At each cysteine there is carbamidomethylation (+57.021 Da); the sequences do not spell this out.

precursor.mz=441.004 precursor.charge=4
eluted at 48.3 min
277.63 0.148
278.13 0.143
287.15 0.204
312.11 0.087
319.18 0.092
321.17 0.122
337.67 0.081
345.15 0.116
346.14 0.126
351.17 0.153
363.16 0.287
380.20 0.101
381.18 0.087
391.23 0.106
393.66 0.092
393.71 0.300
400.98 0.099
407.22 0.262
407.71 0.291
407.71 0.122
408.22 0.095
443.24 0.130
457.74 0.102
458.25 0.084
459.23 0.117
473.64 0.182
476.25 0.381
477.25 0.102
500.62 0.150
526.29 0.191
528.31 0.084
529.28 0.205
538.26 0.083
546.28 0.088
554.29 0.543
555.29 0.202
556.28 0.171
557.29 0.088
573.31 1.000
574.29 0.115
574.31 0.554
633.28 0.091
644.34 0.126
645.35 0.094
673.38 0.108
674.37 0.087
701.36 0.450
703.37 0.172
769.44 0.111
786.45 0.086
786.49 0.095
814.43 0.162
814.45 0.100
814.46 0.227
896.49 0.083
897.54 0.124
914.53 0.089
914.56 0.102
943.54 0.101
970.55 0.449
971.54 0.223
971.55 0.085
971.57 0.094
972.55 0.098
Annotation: 363.16 [y3 +TSR], 476.25 [y4 +L], 573.31 [y5 +P], 644.34 [y6 +A], 407.22 [b3 +RLH], 554.29 [b4 +F], 277.63 [b4++], 701.36 [b5 +F], 351.17 [b5++], 814.46 [b6 +L], 407.71 [b6++], 970.55 [b8 +VG], 345.15 [y3-H2O], 346.14 [y3-NH3], 458.25 [y4-H2O], 459.23 [y4-NH3], 526.29 [a4], 673.38 [a5], 786.49 [a6], 477.25 [y4 M+1], 574.29 [y5 M+1], 971.54 [b8 M+1]
Putative peptide: RLHFFLVGFAPLTSR
Confidence in the match: very strong
Alternative assignments: n/a
Formula: C85H129N23O18; Theoretical neutral mass: 1759.9886 Da; Share of listed intensity explained: 51%; Cleavages seen: 9 of 14; Precursor neutral mass: 1759.987 Da

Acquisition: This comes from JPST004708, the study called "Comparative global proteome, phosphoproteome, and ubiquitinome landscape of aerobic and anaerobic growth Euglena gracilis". Species of origin: Euglena gracilis. Proteolysis was carried out with trypsin. Fragment tolerance: 0.5 m/z.